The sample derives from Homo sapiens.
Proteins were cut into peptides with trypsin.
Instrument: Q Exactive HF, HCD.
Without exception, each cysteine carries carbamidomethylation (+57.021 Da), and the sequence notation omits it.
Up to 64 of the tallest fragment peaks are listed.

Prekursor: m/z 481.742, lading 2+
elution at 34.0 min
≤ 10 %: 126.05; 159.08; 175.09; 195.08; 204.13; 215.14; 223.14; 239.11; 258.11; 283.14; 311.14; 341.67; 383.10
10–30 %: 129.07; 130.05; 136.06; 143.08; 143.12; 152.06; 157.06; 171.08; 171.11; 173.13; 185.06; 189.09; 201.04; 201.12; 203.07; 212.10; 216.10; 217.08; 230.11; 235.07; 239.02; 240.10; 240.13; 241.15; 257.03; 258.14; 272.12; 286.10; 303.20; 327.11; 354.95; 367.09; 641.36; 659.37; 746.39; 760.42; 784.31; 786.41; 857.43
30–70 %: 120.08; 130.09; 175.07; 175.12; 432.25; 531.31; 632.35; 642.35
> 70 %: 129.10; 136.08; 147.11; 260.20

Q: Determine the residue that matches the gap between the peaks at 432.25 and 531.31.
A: The observed gap, 99.06, agrees with the residue mass of valine (V), 99.07.

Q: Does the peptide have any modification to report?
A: The answer is no.

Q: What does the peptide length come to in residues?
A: Length: 9 residues.

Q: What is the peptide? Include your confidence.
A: DSTQVGDLK
P(correct): 0.99

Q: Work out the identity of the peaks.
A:
- 129.10: y1-H2O
- 130.09: y1-NH3
- 147.11: y1
- 175.07: a2
- 185.06: b2-H2O
- 203.07: b2
- 260.20: y2
- 272.12: VGD internal
- 286.10: b3-H2O
- 432.25: y4
- 531.31: y5
- 641.36: y6-H2O
- 642.35: y6-NH3
- 659.37: y6
- 760.42: y7

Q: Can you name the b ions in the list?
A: b2.